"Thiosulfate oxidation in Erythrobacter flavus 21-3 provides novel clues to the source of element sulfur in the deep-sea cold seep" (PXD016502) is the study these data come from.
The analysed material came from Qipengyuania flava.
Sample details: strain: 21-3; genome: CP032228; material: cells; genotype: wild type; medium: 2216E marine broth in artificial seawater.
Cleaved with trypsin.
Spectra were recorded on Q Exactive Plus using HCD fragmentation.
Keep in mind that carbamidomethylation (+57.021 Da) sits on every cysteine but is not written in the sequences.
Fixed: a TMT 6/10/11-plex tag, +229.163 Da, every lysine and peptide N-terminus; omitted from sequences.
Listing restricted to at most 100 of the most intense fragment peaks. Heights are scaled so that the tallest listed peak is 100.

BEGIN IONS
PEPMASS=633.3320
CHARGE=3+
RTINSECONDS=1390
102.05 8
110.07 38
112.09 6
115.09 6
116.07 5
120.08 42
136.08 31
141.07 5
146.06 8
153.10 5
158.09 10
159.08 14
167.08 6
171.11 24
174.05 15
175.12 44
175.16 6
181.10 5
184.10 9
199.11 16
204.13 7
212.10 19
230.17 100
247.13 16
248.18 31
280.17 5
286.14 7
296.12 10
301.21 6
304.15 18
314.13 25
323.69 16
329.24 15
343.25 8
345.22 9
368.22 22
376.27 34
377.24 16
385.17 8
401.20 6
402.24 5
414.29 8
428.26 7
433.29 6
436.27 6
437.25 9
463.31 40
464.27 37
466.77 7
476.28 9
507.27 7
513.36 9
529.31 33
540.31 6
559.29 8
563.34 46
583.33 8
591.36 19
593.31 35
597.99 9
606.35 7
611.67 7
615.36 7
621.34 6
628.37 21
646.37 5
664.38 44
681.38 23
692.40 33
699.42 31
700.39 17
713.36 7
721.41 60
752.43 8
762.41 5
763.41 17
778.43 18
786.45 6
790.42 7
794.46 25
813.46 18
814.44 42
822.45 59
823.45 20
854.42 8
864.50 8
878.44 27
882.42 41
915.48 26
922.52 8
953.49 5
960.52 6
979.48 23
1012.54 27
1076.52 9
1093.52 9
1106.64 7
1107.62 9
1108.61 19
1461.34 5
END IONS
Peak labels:
ion	m/z
y_1	175.12
y_3	345.22
y_5	593.31
y_7	763.41
y_8	878.44
y_9	979.48
b_1	377.24
b_2	464.27
b_3	563.34
b_4	664.38
b_5	721.41
b_6	822.45
y_1-NH3	158.09
y_5-CH4SO	529.31
y_6-CH4SO	628.37
y_8-CH4SO	814.44
y_9-CH4SO	915.48
y_10-CH4SO	1012.54
b_4-H2O	646.37
a_2	436.27
a_6	794.46
internal DAV	286.14
internal PTD-H2O	296.12
internal PTD	314.13
internal PTDA	385.17
immonium R-NH3	112.09
immonium F	120.08
whole tag	230.17
Top hit: FSVTGTPTDAVTM(+15.99)GLR - confident, 99%
Modified residues: oxidation on M13; Mass error: -4.0 ppm; Explained intensity: 47%; Cleavages seen: 12 of 15; Observed mass: 1896.974 Da